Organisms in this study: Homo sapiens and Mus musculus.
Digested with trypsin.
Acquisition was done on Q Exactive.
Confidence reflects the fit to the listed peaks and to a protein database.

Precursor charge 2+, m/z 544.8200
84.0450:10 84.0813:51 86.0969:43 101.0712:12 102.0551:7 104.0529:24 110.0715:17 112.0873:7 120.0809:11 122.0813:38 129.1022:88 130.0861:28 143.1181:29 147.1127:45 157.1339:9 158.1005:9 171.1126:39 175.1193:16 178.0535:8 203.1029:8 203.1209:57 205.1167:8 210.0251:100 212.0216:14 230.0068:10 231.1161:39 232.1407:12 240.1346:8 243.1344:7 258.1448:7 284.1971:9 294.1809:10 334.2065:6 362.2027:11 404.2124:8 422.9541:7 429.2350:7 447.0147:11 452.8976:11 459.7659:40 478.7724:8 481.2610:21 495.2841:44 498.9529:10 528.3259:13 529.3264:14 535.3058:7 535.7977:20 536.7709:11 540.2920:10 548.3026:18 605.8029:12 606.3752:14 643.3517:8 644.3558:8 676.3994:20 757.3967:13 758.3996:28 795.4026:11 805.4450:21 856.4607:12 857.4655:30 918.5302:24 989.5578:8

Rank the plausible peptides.
VALEKSVSQK (high)

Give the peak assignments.
147.1127 y1, 362.2027 y3, 548.3026 y5, 676.3994 y6, 805.4450 y7, 918.5302 y8, 459.7659 y8++, 989.5578 y9, 495.2841 y9++, 171.1126 b2, 284.1971 b3, 129.1022 y1-H2O, 130.0861 y1-NH3, 258.1448 y2-NH3, 143.1181 a2, 84.0450 immonium E-H2O, 84.0813 immonium K-NH3, 86.0969 immonium L/I, 101.0712 immonium Q, 102.0551 immonium E

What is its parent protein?
SNW domain-containing protein 1 (SNW1, Q13573, Homo sapiens), residues 149 to 158; it is shared, with other genes numbering 1.